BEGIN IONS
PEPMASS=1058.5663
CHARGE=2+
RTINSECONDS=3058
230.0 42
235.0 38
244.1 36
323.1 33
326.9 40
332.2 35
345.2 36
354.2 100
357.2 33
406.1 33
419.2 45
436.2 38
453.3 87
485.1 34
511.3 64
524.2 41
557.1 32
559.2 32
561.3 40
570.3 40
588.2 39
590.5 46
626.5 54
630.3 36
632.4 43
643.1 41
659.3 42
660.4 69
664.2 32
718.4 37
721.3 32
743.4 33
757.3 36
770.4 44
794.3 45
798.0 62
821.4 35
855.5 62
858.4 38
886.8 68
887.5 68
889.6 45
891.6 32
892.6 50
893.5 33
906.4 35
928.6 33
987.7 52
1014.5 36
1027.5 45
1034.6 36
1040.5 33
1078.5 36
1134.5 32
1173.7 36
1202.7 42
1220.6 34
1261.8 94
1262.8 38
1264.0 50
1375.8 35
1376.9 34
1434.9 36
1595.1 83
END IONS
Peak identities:
345.2 b3
561.3 y5
570.3 b6
660.4 y6
855.5 b9
1261.8 y11
1262.8 y11 isotope
Best candidate: SKEPGALGDPLYLDVATTLR
Match confidence: very likely
Mods: none
Theoretical neutral mass: 2115.1212 Da
Precursor error: -1.5 ppm
Intensity explained: 13%
Bond coverage: 5 of 19
From protein: Pyruvate:ferredoxin oxidoreductase (Ccel_0016, B8I3S7)
Position in protein: 330-349
Taxon: Ruminiclostridium cellulolyticum
Measured neutral mass: 2115.118 Da

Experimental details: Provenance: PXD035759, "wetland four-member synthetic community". The enzyme used for digestion was trypsin. These are HCD spectra acquired on LTQ Orbitrap Elite. The fragment scans are low resolution (about ±0.5 m/z).